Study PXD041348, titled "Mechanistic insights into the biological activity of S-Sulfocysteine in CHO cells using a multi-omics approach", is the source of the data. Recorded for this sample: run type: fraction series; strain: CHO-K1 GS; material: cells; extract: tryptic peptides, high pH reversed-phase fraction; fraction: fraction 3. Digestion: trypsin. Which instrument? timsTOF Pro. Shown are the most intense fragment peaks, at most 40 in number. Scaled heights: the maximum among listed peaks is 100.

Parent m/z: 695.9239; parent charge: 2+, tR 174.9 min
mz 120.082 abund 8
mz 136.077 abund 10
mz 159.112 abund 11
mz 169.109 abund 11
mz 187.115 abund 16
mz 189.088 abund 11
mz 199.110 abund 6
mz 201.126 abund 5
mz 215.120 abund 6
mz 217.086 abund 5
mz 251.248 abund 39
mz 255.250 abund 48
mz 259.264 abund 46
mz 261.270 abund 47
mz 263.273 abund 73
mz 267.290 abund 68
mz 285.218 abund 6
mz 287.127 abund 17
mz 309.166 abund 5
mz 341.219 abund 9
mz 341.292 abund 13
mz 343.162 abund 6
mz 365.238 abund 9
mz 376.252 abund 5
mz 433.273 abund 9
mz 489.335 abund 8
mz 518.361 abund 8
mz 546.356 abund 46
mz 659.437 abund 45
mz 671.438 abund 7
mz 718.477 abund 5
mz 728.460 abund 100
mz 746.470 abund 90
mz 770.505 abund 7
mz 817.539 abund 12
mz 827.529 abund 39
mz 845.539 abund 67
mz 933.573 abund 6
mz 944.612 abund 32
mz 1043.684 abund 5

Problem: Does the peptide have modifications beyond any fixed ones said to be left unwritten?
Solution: Yes, the peptide carries a TMTpro tag on the N-terminus.

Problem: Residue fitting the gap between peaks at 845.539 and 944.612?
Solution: Difference 99.073, in line with valine (V) (residue mass 99.068).

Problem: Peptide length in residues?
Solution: Residue count: 11.

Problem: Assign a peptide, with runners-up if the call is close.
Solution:
1) (+304.21)-AGLLSVVVDTL	almost certain

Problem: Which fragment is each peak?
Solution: 376.252 b1, 433.273 b2, 518.361 a3, 546.356 b3, 659.437 b4, 718.477 a5, 728.460 b5-18, 746.470 b5, 827.529 b6-18, 845.539 b6, 944.612 b7, 1043.684 b8

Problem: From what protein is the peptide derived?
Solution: Glycerol-3-phosphate acyltransferase 1, mitochondrial (I79_020697, G3IAR7), residues 470 to 480; it is shared, with other genes numbering 1.

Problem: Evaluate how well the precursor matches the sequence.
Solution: By calculation the m/z is 695.9275, which means an error of -5.1 ppm.